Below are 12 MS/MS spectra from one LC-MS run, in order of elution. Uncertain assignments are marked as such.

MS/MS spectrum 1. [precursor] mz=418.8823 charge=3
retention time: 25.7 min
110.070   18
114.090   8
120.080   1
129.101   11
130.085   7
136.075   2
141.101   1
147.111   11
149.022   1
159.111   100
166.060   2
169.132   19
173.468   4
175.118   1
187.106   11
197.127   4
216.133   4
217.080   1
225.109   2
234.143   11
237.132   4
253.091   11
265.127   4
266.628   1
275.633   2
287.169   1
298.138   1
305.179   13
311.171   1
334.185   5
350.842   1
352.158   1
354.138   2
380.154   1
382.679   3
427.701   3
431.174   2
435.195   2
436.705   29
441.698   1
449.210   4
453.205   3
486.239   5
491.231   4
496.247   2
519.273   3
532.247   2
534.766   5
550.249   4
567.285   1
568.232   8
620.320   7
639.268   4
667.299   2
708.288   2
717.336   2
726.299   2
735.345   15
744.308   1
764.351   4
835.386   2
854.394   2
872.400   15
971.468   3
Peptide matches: {"SEHVPTVNWGK selected as M+1": "75%", "none of these": "25%"}
Fragment annotation:
mz,ion
110.070,imm. H
129.101,y1-H2O
147.111,y1
187.106,y2-NH3
130.085,y1-NH3
486.239,y4-H2O
519.273,y9(2+)
453.205,b4
354.138,b3
532.247,b5-H2O
275.633,b5(2+)
435.195,b4-H2O
217.080,b2
266.628,b5-H2O(2+)

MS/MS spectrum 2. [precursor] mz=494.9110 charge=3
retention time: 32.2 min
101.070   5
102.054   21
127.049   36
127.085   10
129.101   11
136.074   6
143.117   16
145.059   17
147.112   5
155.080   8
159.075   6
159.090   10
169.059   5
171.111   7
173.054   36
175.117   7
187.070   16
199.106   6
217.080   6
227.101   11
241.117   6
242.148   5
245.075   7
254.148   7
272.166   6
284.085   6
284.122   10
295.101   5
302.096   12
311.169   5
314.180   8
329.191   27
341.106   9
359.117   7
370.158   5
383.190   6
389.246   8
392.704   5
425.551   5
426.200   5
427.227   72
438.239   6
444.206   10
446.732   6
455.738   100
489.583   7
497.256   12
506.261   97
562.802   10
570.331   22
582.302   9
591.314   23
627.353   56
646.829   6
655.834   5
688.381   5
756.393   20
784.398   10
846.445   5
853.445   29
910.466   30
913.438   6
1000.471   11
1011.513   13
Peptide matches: {"GDEGLTGPEGP[+15.9949]KGPR": "75%", "none of these": "25%"}
Fragment annotation:
mz,ion
455.738,y9(2+)
506.261,y10(2+)
427.227,y8(2+)
627.353,y6
173.054,b2
910.466,y9
853.445,y8
329.191,y3
591.314,y12(2+)
570.331,y5
102.054,imm. E
756.393,y7
145.059,a2
143.117,int. GL-CO
187.070,int. EG
1011.513,y10
302.096,b3
497.256,y10-H2O(2+)
227.101,int. PE
127.085,int. GP-CO
562.802,y11(2+)
284.122,int. GPE
582.302,y12-H2O(2+)
341.106,b4-H2O
314.180,y6(2+)
155.080,int. GP
175.117,y1
171.111,int. GL
359.117,b4
245.075,int. DE
217.080,int. DE-CO
159.075,int. TG
284.085,b3-H2O
446.732,y9-H2O(2+)
646.829,y13-H2O(2+)
199.106,int. PE-CO
242.148,int. P[+15.9949]K
169.059,int. EG-H2O
655.834,y13(2+)

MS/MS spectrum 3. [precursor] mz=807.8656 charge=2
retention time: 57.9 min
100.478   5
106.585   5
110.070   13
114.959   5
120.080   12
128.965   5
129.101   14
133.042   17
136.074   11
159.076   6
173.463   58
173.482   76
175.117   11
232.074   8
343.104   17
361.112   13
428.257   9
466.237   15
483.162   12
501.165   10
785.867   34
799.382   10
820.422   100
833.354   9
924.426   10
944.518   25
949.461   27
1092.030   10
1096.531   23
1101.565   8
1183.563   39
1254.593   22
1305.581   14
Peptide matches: {"EAC[+57.0215]ASFEPGSIQYR": "99%"}
Fragment annotation:
mz,ion
820.422,y7
1183.563,y10
949.461,y8
1096.531,y9
1254.593,y11
343.104,b3-H2O
133.042,imm. C(cam)
466.237,y3
361.112,b3
120.080,imm. F
136.074,imm. Y
175.117,y1
501.165,b5-H2O
232.074,int. AC[+57.0215]
159.076,int. AS

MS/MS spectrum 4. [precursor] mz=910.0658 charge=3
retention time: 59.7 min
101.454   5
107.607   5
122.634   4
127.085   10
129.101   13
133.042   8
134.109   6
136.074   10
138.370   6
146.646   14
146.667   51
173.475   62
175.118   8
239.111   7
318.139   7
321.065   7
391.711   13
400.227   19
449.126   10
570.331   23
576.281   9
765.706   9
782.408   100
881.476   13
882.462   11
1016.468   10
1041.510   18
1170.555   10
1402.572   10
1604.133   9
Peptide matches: {"C[+57.0215]C[+57.0215]QC[+57.0215]KPGYYGN[+0.9840]GIQC[+57.0215]VPDGIPQR": "65%", "C[+57.0215]C[+57.0215]QC[+57.0215]KPGYYGNGIQ[+0.9840]C[+57.0215]VPDGIPQR": "20%", "C[+57.0215]C[+57.0215]QC[+57.0215]KPGYYGNGIQC[+57.0215]VPDGIPQR selected as M+1": "5%"}
Fragment annotation (top candidate):
mz,ion
782.408,y7
570.331,y5
400.227,y3
1041.510,y9
391.711,y7(2+)
881.476,y8
136.074,imm. Y
449.126,b3
576.281,y10-H2O(2+)
133.042,a1
175.118,y1
321.065,b2

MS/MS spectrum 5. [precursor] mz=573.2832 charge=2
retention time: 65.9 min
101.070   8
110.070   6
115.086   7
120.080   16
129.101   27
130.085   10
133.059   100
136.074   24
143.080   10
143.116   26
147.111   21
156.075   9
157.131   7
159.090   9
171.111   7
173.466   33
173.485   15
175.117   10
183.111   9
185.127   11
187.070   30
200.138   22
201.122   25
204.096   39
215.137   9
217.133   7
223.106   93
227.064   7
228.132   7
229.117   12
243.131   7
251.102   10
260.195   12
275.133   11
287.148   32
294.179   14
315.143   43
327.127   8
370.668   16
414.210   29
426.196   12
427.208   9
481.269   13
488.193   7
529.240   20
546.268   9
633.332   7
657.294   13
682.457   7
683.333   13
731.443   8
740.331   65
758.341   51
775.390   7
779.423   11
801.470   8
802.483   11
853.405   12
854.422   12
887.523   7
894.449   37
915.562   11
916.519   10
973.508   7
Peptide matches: {"[+57.0215]-AWVDQTIAAN": "75%", "none of these": "25%"}
Fragment annotation:
mz,ion
133.059,y1
740.331,b6-H2O
758.341,b6
315.143,b2
204.096,y2
287.148,a2
187.070,y2-NH3
414.210,b3
529.240,b4
657.294,b5
275.133,y3
159.090,imm. W
101.070,a1

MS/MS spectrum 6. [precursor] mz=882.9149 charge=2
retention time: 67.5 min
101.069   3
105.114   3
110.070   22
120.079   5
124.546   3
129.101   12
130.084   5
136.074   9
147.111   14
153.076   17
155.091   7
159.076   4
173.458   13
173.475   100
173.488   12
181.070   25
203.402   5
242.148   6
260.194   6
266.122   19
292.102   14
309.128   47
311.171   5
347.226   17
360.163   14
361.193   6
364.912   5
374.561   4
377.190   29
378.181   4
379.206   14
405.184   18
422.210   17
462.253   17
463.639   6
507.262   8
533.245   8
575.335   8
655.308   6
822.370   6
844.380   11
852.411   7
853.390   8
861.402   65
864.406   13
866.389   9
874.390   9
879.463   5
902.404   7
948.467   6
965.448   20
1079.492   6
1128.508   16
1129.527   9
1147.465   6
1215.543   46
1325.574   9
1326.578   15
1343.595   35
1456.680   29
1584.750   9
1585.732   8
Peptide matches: {"[+43.0058]-HQIQSYTC[+57.0215]EIDSLK": "90%"}
Fragment annotation:
mz,ion
309.128,b2
1215.543,y10
1343.595,y11
1456.680,y12
181.070,b1
110.070,imm. H
965.448,y8
405.184,b3-NH3
422.210,b3
153.076,a1
347.226,y3
462.253,y4
1128.508,y9
1326.578,y11-NH3
147.111,y1
292.102,b2-NH3
864.406,y7
129.101,y1-H2O
874.390,prec-NH3(2+)
1584.750,y13
136.074,imm. Y
575.335,y5
533.245,b4-NH3
260.194,y2
242.148,int. QI
130.084,y1-NH3
101.069,imm. Q

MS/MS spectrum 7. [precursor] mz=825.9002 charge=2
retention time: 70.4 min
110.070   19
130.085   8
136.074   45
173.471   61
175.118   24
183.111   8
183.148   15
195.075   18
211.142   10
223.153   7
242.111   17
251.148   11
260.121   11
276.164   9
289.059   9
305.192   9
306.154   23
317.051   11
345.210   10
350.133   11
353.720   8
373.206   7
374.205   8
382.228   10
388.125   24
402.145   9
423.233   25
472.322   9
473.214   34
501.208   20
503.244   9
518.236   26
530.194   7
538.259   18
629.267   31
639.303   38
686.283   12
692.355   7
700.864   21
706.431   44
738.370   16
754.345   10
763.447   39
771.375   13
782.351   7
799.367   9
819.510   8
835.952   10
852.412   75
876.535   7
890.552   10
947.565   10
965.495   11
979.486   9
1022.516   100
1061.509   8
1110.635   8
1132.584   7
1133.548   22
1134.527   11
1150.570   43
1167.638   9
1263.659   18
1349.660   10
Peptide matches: {"VC[+47.9847]HLQGINVTDFTR": "90%"}
Fragment annotation:
mz,ion
1022.516,y9
852.412,y7
1150.570,y10
639.303,y5
473.214,a4
629.267,b5
423.233,y3
388.125,b3
175.118,y1
1133.548,y10-NH3
700.864,y12(2+)
501.208,b4
110.070,imm. H
1263.659,y11
538.259,y4
738.370,y6
771.375,a7
686.283,b6
965.495,y8
251.148,int. HL
276.164,y2
289.059,int. C[+47.9847]H
503.244,y9-NH3(2+)
799.367,b7
692.355,y12-NH3(2+)
782.351,b7-NH3
223.153,int. HL-CO
530.194,int. C[+47.9847]HLQ

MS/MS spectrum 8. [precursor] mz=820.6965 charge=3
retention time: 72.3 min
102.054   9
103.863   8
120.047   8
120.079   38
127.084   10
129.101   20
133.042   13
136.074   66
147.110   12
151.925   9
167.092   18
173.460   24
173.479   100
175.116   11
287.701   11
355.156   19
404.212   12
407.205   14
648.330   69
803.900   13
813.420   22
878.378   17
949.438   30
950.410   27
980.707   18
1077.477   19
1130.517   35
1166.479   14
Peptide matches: {"FTIGHAWTTDYGC[+57.0215]ADDPEQFK selected as M+1": "90%"}
Fragment annotation:
mz,ion
648.330,y5
136.074,imm. Y
120.079,imm. F
1130.517,b10
949.438,y8
813.420,b7
129.101,y1-H2O
878.378,y7
407.205,b7(2+)
1166.479,y10
133.042,imm. C(cam)
147.110,y1
102.054,imm. E

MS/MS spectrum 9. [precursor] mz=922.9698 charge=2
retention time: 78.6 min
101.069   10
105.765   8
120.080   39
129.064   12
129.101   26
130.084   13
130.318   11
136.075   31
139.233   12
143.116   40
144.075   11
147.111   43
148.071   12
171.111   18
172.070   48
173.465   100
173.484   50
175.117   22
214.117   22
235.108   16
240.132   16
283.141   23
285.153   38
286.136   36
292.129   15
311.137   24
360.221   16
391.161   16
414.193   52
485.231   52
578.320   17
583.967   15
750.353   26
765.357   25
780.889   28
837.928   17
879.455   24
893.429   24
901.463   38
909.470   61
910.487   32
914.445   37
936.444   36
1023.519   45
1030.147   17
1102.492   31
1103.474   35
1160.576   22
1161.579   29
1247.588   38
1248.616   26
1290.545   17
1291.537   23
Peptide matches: {"[+43.0058]-QIEAISHNPSFAFNVK": "90%"}
Fragment annotation:
mz,ion
909.470,y8
414.193,b3
485.231,b4
172.070,b1
1023.519,y9
147.111,y1
120.080,imm. F
285.153,b2
914.445,prec-NH3(2+)
936.444,b8
1161.579,y10 M+1
780.889,y14(2+)
129.101,y1-H2O
1160.576,y10
578.320,y5
360.221,y3
130.084,y1-NH3
144.075,a1
101.069,imm. Q

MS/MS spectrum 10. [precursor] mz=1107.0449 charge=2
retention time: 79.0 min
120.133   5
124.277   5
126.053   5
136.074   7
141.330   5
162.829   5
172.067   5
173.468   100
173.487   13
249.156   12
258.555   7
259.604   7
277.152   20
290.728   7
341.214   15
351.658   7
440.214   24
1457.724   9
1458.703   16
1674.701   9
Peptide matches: {"IYYVTDPAGTFC[+57.0215]NAALNPPK selected as M+1": "60%", "none of these": "40%"}
Fragment annotation:
mz,ion
440.214,b3
277.152,b2
341.214,y3
249.156,a2
1457.724,y14
136.074,imm. Y

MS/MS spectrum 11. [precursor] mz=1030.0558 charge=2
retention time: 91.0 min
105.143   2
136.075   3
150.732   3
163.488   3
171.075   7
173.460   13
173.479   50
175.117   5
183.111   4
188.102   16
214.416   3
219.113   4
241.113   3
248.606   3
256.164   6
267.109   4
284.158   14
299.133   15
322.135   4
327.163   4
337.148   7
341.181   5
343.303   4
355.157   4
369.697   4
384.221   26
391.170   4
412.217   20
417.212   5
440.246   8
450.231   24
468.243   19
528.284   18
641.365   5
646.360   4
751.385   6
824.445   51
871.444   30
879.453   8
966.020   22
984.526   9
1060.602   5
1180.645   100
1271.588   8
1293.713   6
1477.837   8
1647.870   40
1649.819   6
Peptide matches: {"GAP[+15.9949]GLP[+15.9949]GPSLPVLPVEELER": "40%", "none of these": "60%"}
Fragment annotation:
mz,ion
1180.645,y10
824.445,y15(2+)
1647.870,y15
871.444,y7
384.221,a5
966.020,y18(2+)
412.217,b5
468.243,int. P[+15.9949]GPSL
299.133,b4
284.158,int. P[+15.9949]GL
984.526,y8
879.453,b10
171.075,int. P[+15.9949]G
175.117,y1
341.181,int. GLP[+15.9949]G
355.157,int. P[+15.9949]GPS

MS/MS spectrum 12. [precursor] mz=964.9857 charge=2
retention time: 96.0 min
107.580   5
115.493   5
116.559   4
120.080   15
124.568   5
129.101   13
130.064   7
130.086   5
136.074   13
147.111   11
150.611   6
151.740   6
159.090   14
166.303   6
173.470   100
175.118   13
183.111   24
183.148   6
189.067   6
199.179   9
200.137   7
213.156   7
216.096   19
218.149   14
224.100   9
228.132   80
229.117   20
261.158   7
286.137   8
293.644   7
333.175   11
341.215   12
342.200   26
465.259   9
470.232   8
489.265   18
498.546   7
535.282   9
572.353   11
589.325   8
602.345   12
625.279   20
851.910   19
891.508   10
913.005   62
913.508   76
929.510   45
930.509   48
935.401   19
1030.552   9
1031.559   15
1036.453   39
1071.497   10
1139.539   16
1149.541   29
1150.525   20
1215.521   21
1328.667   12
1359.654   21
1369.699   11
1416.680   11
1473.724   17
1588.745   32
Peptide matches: {"GAVLN[+0.9840]GGPLLTYFYEDAK": "90%"}
Fragment annotation:
mz,ion
228.132,b3
1036.453,y8
1588.745,y14
1149.541,y9
1359.654,y11
625.279,y5
935.401,y7
1473.724,y13
120.080,imm. F
218.149,y2
136.074,imm. Y
129.101,y1-H2O
341.215,b4
147.111,y1
1416.680,y12
333.175,y3
286.137,int. LN[+0.9840]G
200.137,a3
130.086,y1-NH3

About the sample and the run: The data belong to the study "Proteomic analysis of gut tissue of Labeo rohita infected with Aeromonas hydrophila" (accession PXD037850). Sample origin: Labeo rohita. Experimental condition: material: intestine tissue; treatment: vehicle (PBS injection); time: 48 hours post infection. Proteins were digested with trypsin. How were the spectra acquired? On Orbitrap Fusion, using HCD.